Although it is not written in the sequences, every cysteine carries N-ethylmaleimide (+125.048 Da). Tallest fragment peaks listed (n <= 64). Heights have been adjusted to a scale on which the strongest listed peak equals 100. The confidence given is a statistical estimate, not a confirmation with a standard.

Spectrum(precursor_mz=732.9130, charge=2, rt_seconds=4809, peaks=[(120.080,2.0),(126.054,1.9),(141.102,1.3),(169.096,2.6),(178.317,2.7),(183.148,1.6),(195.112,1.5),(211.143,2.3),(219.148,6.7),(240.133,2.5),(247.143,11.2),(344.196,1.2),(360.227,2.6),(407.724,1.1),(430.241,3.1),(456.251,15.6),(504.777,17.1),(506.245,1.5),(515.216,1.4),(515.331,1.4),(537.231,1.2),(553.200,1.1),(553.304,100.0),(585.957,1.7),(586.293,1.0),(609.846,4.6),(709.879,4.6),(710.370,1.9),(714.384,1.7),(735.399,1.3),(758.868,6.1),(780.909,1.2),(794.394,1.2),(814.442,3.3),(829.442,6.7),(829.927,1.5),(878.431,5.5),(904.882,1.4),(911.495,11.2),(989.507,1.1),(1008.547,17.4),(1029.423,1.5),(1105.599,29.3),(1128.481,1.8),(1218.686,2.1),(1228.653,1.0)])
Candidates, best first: {"FVLPPPPSDLLNR": 0.99}
Modified residues: none; Elemental formula: C69H109N17O18; Mass error: -1.5 ppm; Intensity explained: 79%; Backbone bonds with an ion: 6 of 12; Protein: Uncharacterized protein (AAT19DRAFT_14164, A0A2T0AAW3); Taxon: Rhodotorula toruloides; Neutral mass: 1463.811 Da; Order taken from the database: F1-V2, P7-D9, L10-R13
Fragment matches:
| m/z | ion |
|---|---|
| 553.304 | y10^2 |
| 1105.599 | y10 |
| 1008.547 | y9 |
| 504.777 | y9^2 |
| 456.251 | y8^2 |
| 247.143 | b2 |
| 911.495 | y8 |
| 219.148 | a2 |
| 609.846 | y11^2 |
| 814.442 | y7 |
| 360.227 | b3 |
| 211.143 | int. LP |
| 1218.686 | y11 |
| 120.080 | imm(F) |
| 183.148 | int. LP-CO |
| 195.112 | int. PP |
| 515.331 | y4 |
| 407.724 | y7^2 |

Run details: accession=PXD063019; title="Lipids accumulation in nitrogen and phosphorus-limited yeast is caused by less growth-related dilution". Species in the dataset: Yarrowia lipolytica and Rhodotorula toruloides. Enzyme used for proteolysis: trypsin. Fragment ions were generated by HCD.